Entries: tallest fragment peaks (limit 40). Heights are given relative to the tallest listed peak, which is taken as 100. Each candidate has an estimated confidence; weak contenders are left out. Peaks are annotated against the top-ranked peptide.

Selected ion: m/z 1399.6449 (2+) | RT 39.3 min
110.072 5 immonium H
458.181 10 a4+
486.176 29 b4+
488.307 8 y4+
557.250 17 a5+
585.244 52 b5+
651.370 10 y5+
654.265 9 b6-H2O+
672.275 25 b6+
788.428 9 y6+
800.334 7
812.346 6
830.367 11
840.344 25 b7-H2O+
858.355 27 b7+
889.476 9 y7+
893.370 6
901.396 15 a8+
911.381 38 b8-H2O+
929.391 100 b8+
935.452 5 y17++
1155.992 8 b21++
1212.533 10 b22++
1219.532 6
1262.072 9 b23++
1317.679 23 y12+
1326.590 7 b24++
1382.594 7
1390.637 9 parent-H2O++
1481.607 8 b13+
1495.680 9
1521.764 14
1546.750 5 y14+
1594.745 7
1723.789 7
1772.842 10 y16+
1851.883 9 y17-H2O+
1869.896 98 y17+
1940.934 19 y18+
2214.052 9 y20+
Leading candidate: TSC[Carbamidomethyl]HVSWAPPENDGGSQVTHYIVEK (almost certain, 99%)
Elemental formula: C121H180N34O41S; Calculated mass: 2797.2766 Da; Mass error: -0.5 ppm; Matched intensity: 89%; Source protein: Titin (TTN, Q8WZ42); Protein positions: 19640-19664; Residues whose order the peaks leave open: T1-H4, P10-E11, N12-D13, G14-V18

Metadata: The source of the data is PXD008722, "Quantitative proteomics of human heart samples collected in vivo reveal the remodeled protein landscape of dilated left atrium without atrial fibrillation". Taxonomy: Homo sapiens. Experimental condition: material: right atrium biopsy; clinical group: mitral valve regurgitation; fraction: 10. The peptides result from digestion with trypsin. The spectra come from Q Exactive, and fragmentation was by HCD.